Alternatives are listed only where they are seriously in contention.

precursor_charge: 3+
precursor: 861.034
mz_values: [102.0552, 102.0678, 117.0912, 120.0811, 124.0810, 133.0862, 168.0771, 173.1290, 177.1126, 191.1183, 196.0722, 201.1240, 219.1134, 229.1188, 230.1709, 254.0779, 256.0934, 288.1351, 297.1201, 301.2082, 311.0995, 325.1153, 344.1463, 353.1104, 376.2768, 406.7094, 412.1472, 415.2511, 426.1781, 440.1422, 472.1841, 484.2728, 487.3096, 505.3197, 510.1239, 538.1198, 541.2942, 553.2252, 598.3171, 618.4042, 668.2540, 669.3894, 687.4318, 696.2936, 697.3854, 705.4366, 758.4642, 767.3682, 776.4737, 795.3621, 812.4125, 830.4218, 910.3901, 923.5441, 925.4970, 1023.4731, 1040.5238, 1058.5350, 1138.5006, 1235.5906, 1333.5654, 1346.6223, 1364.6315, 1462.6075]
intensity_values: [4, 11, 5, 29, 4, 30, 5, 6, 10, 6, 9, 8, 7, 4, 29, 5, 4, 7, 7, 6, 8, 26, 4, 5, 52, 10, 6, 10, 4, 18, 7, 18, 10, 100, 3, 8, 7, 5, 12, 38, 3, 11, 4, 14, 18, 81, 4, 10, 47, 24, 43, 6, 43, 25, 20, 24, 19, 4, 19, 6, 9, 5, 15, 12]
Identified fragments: y2 = 505.3197; y4 = 705.4366; y1 = 376.2768; y5 = 776.4737; b7-H3PO4 = 812.4125; b7 = 910.3901; y3 = 618.4042; tag ion = 230.1709; imm. F = 120.0811; y6 = 923.5441; b8 = 1023.4731; b6 = 795.3621; b8-H3PO4 = 925.4970; b9 = 1138.5006; b9-H3PO4 = 1040.5238; b3-H3PO4 = 484.2728; b6-H3PO4 = 697.3854; b5 = 696.2936; b5-H3PO4 = 598.3171; b2 = 415.2511; y2-H2O = 487.3096; a6 = 767.3682; int(SI) = 201.1240; b4-H3PO4 = 541.2942; int(FA) = 219.1134; b1 = 301.2082; int(FA-CO) = 191.1183; int(SI-CO) = 173.1290; y5-H2O = 758.4642; int(DL) = 229.1188; imm. E = 102.0552; int(DLD) = 344.1463; y4-H2O = 687.4318
Call: [TMT6plex]-ANS[Phospho]GGVDLDS[Phospho]S[Phospho]GEFASIEK[TMT6plex]
Reliability: 99%
Calculated monoisotopic mass: 2580.0841 Da
Explained intensity: 73%
Backbone bonds with an ion: 13 of 18
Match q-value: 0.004
Protein: Ras-responsive element-binding protein 1 (RREB1, Q92766)
Position in protein: 1165-1183
Order not fixed by the main ion series: S3-G5, S10-E13

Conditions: The biological material was derived from Homo sapiens. Experimental condition: strain: iPSC line with NKX2-1 GFP and SFTPC tdTomato reporters; material: iPSC-derived alveolar epithelial type 2 cells; genotype: doxycycline-inducible KRAS G12D in AAVS1; extract: phosphopeptide enrichment; tmt mix: doxycycline vs vehicle. Digestion of the proteins employed trypsin. The data come from Q Exactive HF-X. Processing: isotope clusters collapsed and converted to charge 1; other peaks left as measured.